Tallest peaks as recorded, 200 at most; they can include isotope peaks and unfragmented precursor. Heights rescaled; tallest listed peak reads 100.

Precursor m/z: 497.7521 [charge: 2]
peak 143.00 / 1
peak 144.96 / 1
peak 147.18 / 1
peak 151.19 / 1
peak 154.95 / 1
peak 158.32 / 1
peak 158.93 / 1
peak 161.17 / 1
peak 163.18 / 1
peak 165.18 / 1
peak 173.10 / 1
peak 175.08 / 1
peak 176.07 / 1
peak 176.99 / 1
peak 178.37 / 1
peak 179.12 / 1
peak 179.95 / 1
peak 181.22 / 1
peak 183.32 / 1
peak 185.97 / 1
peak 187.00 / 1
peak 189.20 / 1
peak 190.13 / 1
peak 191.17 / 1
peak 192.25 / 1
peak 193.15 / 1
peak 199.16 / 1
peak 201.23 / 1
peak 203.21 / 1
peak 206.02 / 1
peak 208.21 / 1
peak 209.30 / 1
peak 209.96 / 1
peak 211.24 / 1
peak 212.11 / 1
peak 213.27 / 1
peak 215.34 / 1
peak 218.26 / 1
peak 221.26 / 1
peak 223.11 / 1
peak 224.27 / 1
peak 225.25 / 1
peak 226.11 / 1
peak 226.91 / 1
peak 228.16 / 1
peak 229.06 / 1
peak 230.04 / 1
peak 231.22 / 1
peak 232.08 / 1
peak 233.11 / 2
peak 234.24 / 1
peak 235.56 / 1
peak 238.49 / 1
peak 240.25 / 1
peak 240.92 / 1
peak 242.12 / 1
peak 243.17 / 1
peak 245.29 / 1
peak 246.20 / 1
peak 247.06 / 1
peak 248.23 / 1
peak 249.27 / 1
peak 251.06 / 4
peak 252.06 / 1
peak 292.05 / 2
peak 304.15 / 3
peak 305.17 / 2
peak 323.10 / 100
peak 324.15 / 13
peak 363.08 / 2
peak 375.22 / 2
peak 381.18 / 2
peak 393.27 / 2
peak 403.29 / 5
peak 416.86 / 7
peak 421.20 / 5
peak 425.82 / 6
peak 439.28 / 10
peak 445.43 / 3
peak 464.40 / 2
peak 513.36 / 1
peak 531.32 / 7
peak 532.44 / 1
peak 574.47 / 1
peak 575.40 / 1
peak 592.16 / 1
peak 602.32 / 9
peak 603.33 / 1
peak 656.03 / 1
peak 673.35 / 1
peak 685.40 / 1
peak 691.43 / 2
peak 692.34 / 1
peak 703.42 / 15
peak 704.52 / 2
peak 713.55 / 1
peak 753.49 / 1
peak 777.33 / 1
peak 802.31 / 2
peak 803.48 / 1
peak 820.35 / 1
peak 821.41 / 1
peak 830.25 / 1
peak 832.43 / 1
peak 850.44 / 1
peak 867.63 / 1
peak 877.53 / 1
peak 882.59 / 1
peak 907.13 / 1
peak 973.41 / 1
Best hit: SGFTAQVER (99%)
Modified residues: none | Chemical formula: C42H67N13O15 | Calculated mass: 993.4880 Da | Explained intensity: 28% | Bond coverage: 6 of 8 | Protein's organism: Bacillus subtilis | Observed mass: 993.490 Da | Residues the ladder does not order: S1-G2, E8-R9
Explained peaks: y2 = 304.15; b4 = 393.27; y3 = 403.29; y7-H2O 2+ = 416.86; y7 2+ = 425.82; y8-H2O 2+ = 445.43; b5 = 464.40; y4 = 531.32; y4 13C = 532.44; y5 = 602.32; y5 13C = 603.33; y6 = 703.42; y6 13C = 704.52

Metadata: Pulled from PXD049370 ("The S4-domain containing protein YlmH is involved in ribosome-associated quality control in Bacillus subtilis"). Species of origin: Bacillus subtilis subsp. subtilis str. 168. Recorded for this sample: strain: 168; material: cells; medium: LB; extract: anti-FLAG affinity pull-down, in-gel tryptic digest. Protein digestion was performed with trypsin. The mass spectrometer used for acquisition was Q Exactive Plus. The fragment scans are low resolution (about ±0.5 m/z).